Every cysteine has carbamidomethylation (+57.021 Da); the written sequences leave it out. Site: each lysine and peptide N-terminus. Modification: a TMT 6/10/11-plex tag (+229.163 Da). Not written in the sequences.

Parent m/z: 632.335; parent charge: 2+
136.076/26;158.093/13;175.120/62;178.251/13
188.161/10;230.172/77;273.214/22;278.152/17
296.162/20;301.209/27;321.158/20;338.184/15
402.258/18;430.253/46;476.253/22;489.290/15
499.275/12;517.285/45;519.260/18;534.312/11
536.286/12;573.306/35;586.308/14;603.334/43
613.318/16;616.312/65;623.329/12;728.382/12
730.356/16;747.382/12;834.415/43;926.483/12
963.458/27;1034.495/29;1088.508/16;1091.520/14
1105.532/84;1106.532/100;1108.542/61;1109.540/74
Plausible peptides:
1. AESNPPTYR - near certain
Mods: only the fixed ones; Theoretical neutral mass: 1262.6458 Da; Organism: Desulfitobacterium hafniense; Order taken from the database: N4-P5, P6-T7
Annotation: Y immonium at 136.08; y1-NH3 at 158.09; y1 at 175.12; intact tag at 230.17; a1 at 273.21; PPT-H2O internal at 278.15; PPT internal at 296.16; b1 at 301.21; y2-NH3 at 321.16; y2 at 338.18; a2 at 402.26; b2 at 430.25; a3 at 489.29; b3-H2O at 499.28; b3 at 517.29; y4-NH3 at 519.26; y4 at 536.29; b4-H2O at 613.32; y5-NH3 at 616.31; precursor-H2O++ at 623.33; b5 at 728.38; y6-NH3 at 730.36; y6 at 747.38; y7 at 834.42; b7 at 926.48; y8 at 963.46

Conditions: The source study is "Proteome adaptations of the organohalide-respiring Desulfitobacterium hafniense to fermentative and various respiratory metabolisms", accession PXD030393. Origin (species): Desulfitobacterium hafniense DCB-2. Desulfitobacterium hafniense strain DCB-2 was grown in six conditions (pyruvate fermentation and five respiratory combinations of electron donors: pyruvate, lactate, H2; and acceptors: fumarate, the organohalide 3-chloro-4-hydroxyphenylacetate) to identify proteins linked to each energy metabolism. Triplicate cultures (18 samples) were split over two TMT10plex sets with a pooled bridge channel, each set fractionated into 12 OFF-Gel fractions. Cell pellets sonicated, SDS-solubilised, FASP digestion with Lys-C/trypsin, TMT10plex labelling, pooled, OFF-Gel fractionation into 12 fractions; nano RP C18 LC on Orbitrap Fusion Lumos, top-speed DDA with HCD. Sample details: strain: DCB-2; material: cells; extract: OFF-Gel peptide fraction; fraction: 07. Digested with trypsin. Precursors were fragmented using HCD; instrument: Orbitrap Fusion Lumos.